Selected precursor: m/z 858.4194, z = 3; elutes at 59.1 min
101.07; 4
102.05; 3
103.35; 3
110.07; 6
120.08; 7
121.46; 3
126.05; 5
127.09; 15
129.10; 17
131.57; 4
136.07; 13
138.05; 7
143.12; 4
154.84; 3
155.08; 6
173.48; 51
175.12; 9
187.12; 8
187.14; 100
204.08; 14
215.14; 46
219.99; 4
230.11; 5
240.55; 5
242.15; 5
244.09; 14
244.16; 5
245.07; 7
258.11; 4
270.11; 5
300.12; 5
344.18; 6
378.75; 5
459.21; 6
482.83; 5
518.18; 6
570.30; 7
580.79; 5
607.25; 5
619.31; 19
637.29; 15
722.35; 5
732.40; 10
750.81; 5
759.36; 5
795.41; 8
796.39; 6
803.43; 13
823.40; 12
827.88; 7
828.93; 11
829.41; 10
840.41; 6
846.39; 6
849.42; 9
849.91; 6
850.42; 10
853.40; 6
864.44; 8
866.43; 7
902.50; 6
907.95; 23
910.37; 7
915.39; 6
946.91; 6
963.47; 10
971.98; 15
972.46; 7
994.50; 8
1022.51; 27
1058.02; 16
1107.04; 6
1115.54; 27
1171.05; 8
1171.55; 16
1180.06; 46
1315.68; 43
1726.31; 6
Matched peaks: {"Q immonium": 101.07, "E immonium": 102.05, "H immonium": 110.07, "F immonium": 120.08, "y(1)": 175.12, "a(2)": 187.14, "b(2)": 215.14, "internal-TQ": 230.11, "internal-AIG": 242.15, "internal-ED": 245.07, "b(3)": 344.18, "b(4)": 459.21, "y(6)": 619.31, "y(7)": 732.40, "y(8)": 803.43, "y(17)++": 828.93, "b(8)": 846.39, "y(18)++": 864.44, "y(9)": 902.50, "y(19)++": 907.95, "y(20)-NH3++": 963.47, "y(20)++": 971.98, "y(21)++": 1022.51, "y(22)++": 1058.02, "y(23)-NH3++": 1107.04, "y(23)++": 1115.54, "y(24)-H2O++": 1171.05, "b(24)++": 1171.55, "y(24)++": 1180.06, "y(14)": 1315.68}
Interpretation: TLEDATQSAGFHPSGATVAIGTQTGR
Confidence: high, 90%
Calculated mass: 2572.2518 Da | Backbone bonds with an ion: 15 of 25 | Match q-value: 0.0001 | Neutral mass: 2572.236 Da

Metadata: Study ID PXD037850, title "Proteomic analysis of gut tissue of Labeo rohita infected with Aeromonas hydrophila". Sample origin: Labeo rohita. Sample conditions: material: intestine tissue; treatment: vehicle (PBS injection); time: 48 hours post infection. The digestion used trypsin. Run on Orbitrap Fusion, fragmented with HCD.